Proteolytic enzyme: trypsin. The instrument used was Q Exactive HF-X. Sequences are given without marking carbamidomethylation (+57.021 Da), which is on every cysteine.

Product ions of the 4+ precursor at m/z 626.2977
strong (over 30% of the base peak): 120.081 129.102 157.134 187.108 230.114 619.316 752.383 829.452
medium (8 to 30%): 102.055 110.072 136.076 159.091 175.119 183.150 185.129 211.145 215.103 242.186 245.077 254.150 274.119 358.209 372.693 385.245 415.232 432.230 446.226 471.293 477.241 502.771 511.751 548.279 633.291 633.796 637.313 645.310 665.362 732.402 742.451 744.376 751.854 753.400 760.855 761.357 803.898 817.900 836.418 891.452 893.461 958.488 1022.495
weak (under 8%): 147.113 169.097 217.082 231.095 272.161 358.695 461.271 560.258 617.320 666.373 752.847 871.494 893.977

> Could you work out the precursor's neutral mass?
By the relation M = (m/z − 1.00728) × 4, M is 2501.162 Da.

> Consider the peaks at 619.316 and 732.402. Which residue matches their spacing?
Gap: 113.086 | Match: leucine or isoleucine (L/I) | Residue mass: 113.084

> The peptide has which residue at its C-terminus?
Arginine, i.e. R.

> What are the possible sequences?
1. DVEDEEDWIREKEPIAASTNR (99%)

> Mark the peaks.
102.055,imm(E)
159.091,imm(W)
175.119,y1
187.108,a2
215.103,b2
230.114,int. AAS
415.232,y8(2+)
477.241,y4
548.279,y5
619.316,y6
732.402,y7
829.452,y8
893.461,y15(2+)
958.488,y9

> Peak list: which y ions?
y1, y4, y5, y6, y7, y8, y9 and y15.